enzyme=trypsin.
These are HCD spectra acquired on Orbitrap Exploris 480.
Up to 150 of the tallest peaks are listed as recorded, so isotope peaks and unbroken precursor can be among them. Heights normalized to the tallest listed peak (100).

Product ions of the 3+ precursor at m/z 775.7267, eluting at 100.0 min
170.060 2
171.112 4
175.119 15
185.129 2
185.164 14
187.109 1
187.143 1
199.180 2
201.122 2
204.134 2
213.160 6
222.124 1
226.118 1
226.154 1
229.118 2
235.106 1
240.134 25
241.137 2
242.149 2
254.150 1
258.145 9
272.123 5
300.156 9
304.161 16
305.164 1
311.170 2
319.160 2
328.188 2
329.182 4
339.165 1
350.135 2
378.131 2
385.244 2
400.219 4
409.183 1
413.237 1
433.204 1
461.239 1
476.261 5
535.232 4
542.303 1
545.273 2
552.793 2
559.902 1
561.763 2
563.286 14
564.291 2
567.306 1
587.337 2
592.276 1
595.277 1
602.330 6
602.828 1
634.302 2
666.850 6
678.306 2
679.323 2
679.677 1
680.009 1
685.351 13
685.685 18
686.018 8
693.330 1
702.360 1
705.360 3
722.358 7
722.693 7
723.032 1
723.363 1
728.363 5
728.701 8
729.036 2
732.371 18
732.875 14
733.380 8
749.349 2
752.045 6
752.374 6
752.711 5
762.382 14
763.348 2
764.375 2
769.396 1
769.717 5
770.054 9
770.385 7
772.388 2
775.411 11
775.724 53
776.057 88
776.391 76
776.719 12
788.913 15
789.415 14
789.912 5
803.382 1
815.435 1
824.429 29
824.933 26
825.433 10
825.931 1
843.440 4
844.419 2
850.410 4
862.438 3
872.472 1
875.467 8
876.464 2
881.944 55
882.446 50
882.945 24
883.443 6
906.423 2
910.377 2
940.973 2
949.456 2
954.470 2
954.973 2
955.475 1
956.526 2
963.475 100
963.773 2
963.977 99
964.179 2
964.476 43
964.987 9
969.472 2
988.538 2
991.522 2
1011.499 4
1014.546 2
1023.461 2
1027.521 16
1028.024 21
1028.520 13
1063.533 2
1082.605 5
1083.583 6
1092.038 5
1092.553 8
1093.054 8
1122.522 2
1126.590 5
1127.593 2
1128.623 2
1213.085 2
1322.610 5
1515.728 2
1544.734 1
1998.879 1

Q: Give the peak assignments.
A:
y1: 175.119
internal AI: 185.129
internal SL: 201.122
internal EV: 229.118
internal EK-H2O: 240.134
internal EK-H2O iso1: 241.137
internal EK: 258.145
b3: 272.123
internal DAI: 300.156
y2: 304.161
y2 iso1: 305.164
internal AEK-H2O: 311.170
internal AEK: 329.182
internal YDA: 350.135
internal LASL: 385.244
b4: 400.219
y3: 433.204
b5-H2O: 545.273
y9^2+: 552.793
b10^2+: 561.763
b5: 563.286
b5 iso1: 564.291
y10^2+: 602.330
y10^2+ iso1: 602.828
y11^2+: 666.850
b6: 678.306
y17^3+: 685.351
y17^3+ iso1: 685.685
y17^3+ iso2: 686.018
y18^3+: 728.363
y18^3+ iso1: 728.701
y18^3+ iso2: 729.036
y12^2+: 732.371
y12^2+ iso1: 732.875
y12^2+ iso2: 733.380
b7: 749.349
y19^3+: 752.045
y19^3+ iso1: 752.374
y19^3+ iso2: 752.711
prec-H2O^3+: 769.717
prec-NH3^3+: 770.054
prec-NH3^3+ iso1: 770.385
y6-NH3: 772.388
prec^3+: 775.724
prec^3+ iso1: 776.057
prec^3+ iso2: 776.391
prec^3+ iso3: 776.719
y13^2+: 788.913
y13^2+ iso1: 789.415
y13^2+ iso2: 789.912
b15-H2O^2+: 803.382
y14-H2O^2+: 815.435
y14^2+: 824.429
y14^2+ iso1: 824.933
y14^2+ iso2: 825.433
y14^2+ iso3: 825.931
y7-NH3: 843.440
b8-H2O: 844.419
b8: 862.438
y15^2+: 881.944
y15^2+ iso1: 882.446
y15^2+ iso2: 882.945
y15^2+ iso3: 883.443
y16-H2O^2+: 954.470
y16-H2O^2+ iso1: 954.973
y16-H2O^2+ iso2: 955.475
y8-NH3: 956.526
y16^2+: 963.475
y16^2+ iso1: 963.977
y16^2+ iso2: 964.476
b18^2+: 1011.499
y17^2+: 1027.521
y17^2+ iso1: 1028.024
y17^2+ iso2: 1028.520
y18^2+: 1092.038
b10: 1122.522

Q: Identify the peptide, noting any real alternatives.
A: AAEKYDAIMEVMLASLREER 0.99